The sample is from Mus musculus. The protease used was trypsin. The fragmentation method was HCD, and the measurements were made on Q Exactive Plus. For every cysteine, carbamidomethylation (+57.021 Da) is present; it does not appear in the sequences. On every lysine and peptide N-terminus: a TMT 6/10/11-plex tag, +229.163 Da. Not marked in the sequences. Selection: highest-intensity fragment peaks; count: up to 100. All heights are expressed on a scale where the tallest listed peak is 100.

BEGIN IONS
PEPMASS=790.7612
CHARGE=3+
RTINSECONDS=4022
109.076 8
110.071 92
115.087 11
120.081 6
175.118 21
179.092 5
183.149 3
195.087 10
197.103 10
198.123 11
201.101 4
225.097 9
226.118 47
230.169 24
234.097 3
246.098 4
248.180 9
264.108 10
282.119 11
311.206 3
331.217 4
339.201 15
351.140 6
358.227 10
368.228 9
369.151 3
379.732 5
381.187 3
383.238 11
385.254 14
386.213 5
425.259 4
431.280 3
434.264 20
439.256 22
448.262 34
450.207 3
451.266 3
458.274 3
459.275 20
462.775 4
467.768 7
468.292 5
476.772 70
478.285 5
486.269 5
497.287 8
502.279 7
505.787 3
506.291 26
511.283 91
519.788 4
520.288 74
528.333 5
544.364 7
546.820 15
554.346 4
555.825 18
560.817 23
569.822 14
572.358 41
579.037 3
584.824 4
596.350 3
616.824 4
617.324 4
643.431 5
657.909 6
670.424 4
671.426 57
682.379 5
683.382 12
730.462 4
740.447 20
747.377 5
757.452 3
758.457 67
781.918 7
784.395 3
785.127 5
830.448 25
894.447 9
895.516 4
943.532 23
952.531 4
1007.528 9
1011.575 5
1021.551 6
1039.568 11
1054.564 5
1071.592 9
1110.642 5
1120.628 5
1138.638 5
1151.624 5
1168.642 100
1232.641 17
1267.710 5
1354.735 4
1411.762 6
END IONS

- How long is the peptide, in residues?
  Its length is 19 residues.

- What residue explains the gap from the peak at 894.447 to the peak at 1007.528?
  Delta = 113.081; match: leucine or isoleucine (L/I) (residue mass 113.084).

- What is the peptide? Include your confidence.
  QTLVSHGSVPQLFSQM[Oxidation]PIR
Probability: 99%
Other candidates: none

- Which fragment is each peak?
  imm(H) 110.07
imm(F) 120.08
y1 175.12
internal-HG 195.09
internal-SH-CO 197.10
internal-PQ-CO 198.12
internal-SH 225.10
internal-PQ 226.12
tag ion 230.17
internal-SHG-H2O 264.11
internal-SHG 282.12
internal-PQL 339.20
b1 358.23
y3-NH3 368.23
internal-SHGS 369.15
internal-VSHG 381.19
y3 385.25
a2 431.28
b6-H2O++ 439.26
b6++ 448.26
b2 459.28
b7-H2O++ 467.77
y4-CH4SO 468.29
b7++ 476.77
internal-PQLF 486.27
b8-H2O++ 511.28
b8++ 520.29
a3 544.36
b3-H2O 554.35
b9-H2O++ 560.82
b9++ 569.82
b3 572.36
y10-CH4SO++ 584.82
y5-CH4SO 596.35
y10++ 616.82
y10++ 13C 617.32
a4 643.43
b4 671.43
b11++ 682.38
y6-CH4SO 683.38
a5 730.46
b5-H2O 740.45
y6 747.38
b5 758.46
y7-CH4SO 830.45
y7 894.45
b6 895.52
y8-CH4SO 943.53
b7 952.53
y8 1007.53
a8 1011.58
b8-H2O 1021.55
b8 1039.57
y9-CH4SO 1071.59
a9 1110.64
b9-H2O 1120.63
b9 1138.64
y10-CH4SO 1168.64
y10 1232.64
y11-CH4SO 1267.71
y12-CH4SO 1354.74
y13-CH4SO 1411.76

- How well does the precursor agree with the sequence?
  A theoretical m/z of 790.7649 puts the error at -4.7 ppm.